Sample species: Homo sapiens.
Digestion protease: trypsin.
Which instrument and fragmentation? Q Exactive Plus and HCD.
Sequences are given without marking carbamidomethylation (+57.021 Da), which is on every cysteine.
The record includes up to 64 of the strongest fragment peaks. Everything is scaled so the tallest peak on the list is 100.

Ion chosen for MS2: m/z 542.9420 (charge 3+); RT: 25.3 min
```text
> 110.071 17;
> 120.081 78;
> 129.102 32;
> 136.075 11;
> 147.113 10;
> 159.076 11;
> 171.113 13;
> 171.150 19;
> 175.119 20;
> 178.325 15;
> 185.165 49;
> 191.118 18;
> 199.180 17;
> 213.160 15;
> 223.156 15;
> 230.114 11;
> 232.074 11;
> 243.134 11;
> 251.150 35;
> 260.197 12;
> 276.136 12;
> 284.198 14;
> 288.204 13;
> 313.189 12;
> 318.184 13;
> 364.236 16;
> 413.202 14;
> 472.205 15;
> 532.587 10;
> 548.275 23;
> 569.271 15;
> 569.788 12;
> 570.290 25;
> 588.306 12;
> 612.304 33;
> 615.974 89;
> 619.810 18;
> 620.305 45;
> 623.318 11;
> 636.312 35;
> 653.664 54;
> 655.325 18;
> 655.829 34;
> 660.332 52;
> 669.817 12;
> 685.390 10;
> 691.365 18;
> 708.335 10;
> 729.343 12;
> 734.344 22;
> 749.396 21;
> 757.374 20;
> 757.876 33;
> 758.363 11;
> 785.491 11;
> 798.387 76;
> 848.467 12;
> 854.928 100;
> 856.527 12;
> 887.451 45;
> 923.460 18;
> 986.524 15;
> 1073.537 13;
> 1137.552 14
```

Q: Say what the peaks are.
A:
imm. F: 120.081
b2: 171.113
y1: 175.119
b3: 318.184
y11(2+): 619.810
y5: 636.312
y12(2+): 655.325
y6: 749.396
y14(2+): 757.374
y14(2+) M+1: 757.876
y7: 848.467
y9-64: 986.524
y10: 1137.552

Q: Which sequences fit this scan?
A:
  LGFATSSDVIEM[Oxidation]KGR (confidence 99%)

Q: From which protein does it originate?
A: Exosome RNA helicase MTR4 (MTREX, P42285), residues 861 to 875.

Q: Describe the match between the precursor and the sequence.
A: Calculated m/z 542.9434 implies an error of -2.5 ppm.

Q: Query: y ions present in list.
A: y1, y5, y6, y7, y10, y11, y12 and y14.

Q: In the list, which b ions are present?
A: b2 and b3.